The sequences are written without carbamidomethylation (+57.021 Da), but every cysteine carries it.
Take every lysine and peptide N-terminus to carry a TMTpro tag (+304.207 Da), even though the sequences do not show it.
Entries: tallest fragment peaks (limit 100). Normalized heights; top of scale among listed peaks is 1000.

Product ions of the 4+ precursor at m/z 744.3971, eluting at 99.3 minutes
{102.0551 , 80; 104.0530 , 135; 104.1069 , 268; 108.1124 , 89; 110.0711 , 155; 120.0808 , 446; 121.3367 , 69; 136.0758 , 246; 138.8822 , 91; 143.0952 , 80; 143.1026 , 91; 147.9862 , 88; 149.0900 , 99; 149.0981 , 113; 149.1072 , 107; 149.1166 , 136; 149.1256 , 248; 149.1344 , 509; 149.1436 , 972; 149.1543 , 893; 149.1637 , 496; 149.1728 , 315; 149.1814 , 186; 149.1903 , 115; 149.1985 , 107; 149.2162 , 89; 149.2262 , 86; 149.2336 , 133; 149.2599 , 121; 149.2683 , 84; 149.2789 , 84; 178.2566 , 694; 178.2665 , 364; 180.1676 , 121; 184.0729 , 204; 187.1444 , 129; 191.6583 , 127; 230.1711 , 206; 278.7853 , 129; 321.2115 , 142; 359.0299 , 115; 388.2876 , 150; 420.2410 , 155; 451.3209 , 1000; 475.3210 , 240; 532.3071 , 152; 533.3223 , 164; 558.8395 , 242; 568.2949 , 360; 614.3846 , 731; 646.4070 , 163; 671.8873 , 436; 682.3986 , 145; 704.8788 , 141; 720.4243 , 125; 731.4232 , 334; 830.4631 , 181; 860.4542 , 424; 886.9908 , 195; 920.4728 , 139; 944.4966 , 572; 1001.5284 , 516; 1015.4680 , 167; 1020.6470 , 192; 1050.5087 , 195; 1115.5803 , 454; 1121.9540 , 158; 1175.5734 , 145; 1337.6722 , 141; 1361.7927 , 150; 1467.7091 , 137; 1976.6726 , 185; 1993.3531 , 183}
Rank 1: DLLQVSRPEFPWDNIDMYK
Posterior probability: 0.99
Competing matches: none in contention
Molecular formula: C124[13C]14H210N28[15N]4O38S
Theoretical neutral mass: 2973.5556 Da
Error: +1.3 ppm
Matched intensity: 35%
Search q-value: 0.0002
Protein match: Proenkephalin-A (Penk, P22005)
Species: Mus musculus
Order not fixed by the main ion series: Q4-R7, P8-E9, F10-W12
Annotated peaks: 451.3209 -> y1, 614.3846 -> y2, 860.4542 -> y4, 420.2410 -> b1, 533.3223 -> b2, 646.4070 -> b3, 558.8395 -> b7++, 671.8873 -> b9++, 886.9908 -> b12++, 944.4966 -> b13++, 1001.5284 -> b14++, 1115.5803 -> b16++, 1467.7091 -> y9-H2O, 102.0551 -> immonium E, 104.0530 -> immonium M, 120.0808 -> immonium F, 136.0758 -> immonium Y

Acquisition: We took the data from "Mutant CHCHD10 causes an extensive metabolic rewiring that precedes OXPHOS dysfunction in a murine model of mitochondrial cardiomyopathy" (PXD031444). In terms of species, the sample is from Mus musculus. Recorded for this sample: material: heart. Protease for the digest: trypsin. The instrument was Orbitrap Fusion Lumos, and the fragmentation method was HCD.